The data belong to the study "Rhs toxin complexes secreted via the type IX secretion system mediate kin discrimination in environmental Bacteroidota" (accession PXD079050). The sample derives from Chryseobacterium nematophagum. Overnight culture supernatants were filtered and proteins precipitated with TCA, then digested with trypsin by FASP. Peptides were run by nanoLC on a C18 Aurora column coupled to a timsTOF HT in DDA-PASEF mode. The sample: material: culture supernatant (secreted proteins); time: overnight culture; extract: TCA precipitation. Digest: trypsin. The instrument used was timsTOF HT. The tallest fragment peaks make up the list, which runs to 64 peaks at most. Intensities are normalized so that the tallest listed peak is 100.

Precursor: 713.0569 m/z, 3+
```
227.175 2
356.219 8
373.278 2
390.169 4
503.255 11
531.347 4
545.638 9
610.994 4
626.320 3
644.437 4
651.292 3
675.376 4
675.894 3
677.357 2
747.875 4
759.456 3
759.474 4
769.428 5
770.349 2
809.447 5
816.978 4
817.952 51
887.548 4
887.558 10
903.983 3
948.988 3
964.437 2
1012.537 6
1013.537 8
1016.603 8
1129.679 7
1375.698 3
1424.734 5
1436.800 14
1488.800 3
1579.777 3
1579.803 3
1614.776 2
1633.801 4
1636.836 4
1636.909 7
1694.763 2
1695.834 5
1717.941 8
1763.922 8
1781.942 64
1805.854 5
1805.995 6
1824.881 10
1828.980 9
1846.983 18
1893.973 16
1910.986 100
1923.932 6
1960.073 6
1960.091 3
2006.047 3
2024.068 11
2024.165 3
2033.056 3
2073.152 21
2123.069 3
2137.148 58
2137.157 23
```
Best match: IIEM(+15.99)PTSGYIEKDLSAILK
Posterior probability: 99%
Lower-ranked matches: nothing close
Theoretical neutral mass: 2136.1388 Da | Precursor error: +4.7 ppm | Matched intensity: 69% | Bonds covered: 13 of 18 | Measured neutral mass: 2136.149 Da
Fragment ions:
373.278,y3
531.347,y5
644.437,y6
759.456,y7
887.558,y8
1016.603,y9
1129.679,y10
1436.800,y13
769.428,y14^2+
817.952,y15^2+
1781.942,y16
1910.986,y17
2024.068,y18
1012.537,y18^2+
227.175,b2
356.219,b3
503.255,b4
809.447,y15-NH3^2+
1717.941,y16-CH4SO
1763.922,y16-H2O
1846.983,y17-CH4SO
1893.973,y17-NH3
1960.073,y18-CH4SO
2006.047,y18-H2O
2137.148,precursor
390.169,internal IEM(+15.99)